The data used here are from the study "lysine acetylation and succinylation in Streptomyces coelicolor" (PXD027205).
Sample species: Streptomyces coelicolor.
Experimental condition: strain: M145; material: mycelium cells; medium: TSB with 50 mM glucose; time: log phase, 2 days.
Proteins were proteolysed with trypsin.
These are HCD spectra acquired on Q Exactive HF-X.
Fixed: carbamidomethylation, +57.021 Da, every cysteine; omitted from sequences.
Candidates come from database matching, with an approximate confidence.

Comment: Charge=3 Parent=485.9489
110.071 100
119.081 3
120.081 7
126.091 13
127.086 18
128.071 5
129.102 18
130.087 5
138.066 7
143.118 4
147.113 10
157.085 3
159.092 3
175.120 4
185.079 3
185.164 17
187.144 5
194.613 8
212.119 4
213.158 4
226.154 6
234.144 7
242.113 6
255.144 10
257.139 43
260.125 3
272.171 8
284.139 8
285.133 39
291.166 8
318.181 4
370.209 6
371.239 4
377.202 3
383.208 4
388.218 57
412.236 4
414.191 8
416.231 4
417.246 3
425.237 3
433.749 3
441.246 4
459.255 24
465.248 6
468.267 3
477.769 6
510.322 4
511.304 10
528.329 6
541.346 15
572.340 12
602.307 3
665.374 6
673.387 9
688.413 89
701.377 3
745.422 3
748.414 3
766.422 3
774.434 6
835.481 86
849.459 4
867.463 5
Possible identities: none found